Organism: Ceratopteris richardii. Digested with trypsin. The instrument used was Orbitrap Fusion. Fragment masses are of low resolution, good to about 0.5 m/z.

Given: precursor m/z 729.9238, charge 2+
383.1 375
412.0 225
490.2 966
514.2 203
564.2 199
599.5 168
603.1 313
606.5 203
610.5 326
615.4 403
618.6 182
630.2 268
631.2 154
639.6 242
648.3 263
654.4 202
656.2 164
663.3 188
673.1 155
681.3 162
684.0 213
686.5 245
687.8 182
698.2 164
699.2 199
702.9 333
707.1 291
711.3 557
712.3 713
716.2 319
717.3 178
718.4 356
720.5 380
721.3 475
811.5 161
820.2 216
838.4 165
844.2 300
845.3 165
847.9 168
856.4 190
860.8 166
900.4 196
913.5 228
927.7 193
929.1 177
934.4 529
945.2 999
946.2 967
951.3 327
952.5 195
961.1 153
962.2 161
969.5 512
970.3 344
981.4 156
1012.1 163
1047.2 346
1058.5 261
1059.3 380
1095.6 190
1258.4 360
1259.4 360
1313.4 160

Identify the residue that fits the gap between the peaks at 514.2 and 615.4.
Delta = 101.2; match: threonine (T) (residue mass 101.0).

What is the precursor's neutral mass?
By the relation M = (m/z − 1.00728) × 2, M is 1457.833 Da.

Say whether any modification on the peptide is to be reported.
No modification to report.

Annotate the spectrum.
y4 = 490.2 | y5 = 603.1 | y6 = 716.2 | y7 = 844.2 | y8 = 945.2 | y9 = 1058.5 | y11 = 1258.4 | b5 = 514.2 | b6 = 615.4 | b8 = 856.4 | b9 = 969.5 | y6-18 = 698.2 | y6-17 = 699.2 | b4-18 = 383.1 | b8-18 = 838.4 | precursor-18^2+ = 720.5 | y6 M+1 = 717.3 | y7 M+1 = 845.3 | y11 M+1 = 1259.4

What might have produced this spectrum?
TVSLITQIIDVEK, probability 99%

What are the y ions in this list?
y4, y5, y6, y7, y8, y9 and y11.

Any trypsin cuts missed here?
Missed sites: 0.

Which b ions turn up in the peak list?
b5, b6, b8 and b9.

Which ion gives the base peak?
m/z 945.2: y8, the last 8 residues (TQIIDVEK), charge 1+.